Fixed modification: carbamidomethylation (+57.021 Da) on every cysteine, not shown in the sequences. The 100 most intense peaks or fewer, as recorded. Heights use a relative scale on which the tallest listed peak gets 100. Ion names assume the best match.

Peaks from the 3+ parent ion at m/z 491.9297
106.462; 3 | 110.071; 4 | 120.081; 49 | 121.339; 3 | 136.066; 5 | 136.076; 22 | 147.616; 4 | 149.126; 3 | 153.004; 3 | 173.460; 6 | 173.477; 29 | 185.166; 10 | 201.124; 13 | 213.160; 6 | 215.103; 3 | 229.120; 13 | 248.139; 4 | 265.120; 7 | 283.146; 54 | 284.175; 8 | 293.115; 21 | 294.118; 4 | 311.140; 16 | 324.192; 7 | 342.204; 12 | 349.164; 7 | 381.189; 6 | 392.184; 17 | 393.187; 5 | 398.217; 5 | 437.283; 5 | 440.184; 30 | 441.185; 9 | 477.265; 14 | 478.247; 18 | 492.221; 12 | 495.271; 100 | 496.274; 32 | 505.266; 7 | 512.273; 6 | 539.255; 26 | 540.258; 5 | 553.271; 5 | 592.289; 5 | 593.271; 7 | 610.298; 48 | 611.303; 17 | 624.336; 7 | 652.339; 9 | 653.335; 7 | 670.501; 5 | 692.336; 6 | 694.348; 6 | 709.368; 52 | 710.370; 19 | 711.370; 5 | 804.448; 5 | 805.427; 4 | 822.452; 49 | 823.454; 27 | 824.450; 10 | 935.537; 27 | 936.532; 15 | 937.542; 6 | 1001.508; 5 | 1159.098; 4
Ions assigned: 110.071 immonium H; 120.081 immonium F; 136.076 immonium Y; 185.166 internal-VI-CO; 201.124 internal-EV-CO; 213.160 internal-VI; 215.103 internal-VD; 229.120 internal-EV; 248.139 y4++; 265.120 internal-YE-CO; 283.146 a2; 284.175 y2; 293.115 internal-YE; 294.118 internal-YE iso1; 311.140 b2; 324.192 internal-EVI-H2O; 342.204 internal-EVI; 349.164 internal-PNH; 381.189 y3-NH3; 392.184 internal-YEV; 393.187 internal-YEV iso1; 398.217 y3; 440.184 b3; 441.185 b3 iso1; 478.247 y4-NH3; 495.271 y4; 496.274 y4 iso1; 505.266 internal-YEVI; 539.255 b4; 540.258 b4 iso1; 592.289 y5-H2O; 593.271 y5-NH3; 610.298 y5; 611.303 y5 iso1; 652.339 b5; 692.336 y6-NH3; 709.368 y6; 710.370 y6 iso1; 711.370 y6 iso2; 804.448 y7-H2O; 805.427 y7-NH3; 822.452 y7; 823.454 y7 iso1; 824.450 y7 iso2; 935.537 y8; 936.532 y8 iso1; 937.542 y8 iso2
Plausible peptides:
1. FYEVILVDPNHK [99%]
Monoisotopic mass: 1472.7664 Da | Intensity explained: 86% | Bond coverage: 9 of 11 | Observed mass: 1472.767 Da | Stretches of unproven order: F1-Y2, H11-K12

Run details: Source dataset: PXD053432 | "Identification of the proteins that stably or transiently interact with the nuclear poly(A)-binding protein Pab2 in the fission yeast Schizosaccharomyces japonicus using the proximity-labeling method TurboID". Biological source: Schizosaccharomyces japonicus. Experimental condition: material: vegetative cells; genotype: Pab2-TurboID fusion; treatment: bait: Pab2-TurboID proximity labeling; extract: streptavidin enrichment of biotinylated proteins. Proteins were subjected to digestion with trypsin. Note that the data were acquired on Orbitrap Fusion with HCD fragmentation.